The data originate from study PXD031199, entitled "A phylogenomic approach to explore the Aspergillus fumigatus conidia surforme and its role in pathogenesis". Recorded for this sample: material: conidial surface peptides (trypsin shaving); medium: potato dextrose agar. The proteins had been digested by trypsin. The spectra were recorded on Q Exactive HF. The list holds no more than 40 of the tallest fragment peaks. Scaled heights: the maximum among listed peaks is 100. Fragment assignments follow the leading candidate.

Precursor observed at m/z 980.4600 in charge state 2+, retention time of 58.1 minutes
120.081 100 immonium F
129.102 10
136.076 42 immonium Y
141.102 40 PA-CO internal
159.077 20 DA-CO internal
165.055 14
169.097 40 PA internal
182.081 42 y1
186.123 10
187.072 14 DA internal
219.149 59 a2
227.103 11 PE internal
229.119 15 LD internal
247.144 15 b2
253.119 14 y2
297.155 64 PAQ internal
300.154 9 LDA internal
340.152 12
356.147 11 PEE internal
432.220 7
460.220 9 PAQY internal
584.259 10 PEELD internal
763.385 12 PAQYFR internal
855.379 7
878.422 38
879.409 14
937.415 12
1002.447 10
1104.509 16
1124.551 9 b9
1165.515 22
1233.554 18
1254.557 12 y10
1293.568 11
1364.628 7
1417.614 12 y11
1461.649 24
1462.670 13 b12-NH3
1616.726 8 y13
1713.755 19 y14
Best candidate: FVPAQYFRDPEELDAY
ID confidence: 0.90
Modified residues: none; Chemical formula: C92H126N20O28; Calculated mass: 1958.9050 Da; Share of listed intensity explained: 72%; Bonds covered: 7 of 15; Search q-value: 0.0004; Peptide ends: one end was not made by the enzyme; Residues the ladder does not order: F1-V2, A4-Q5, F7-D9, P10-D14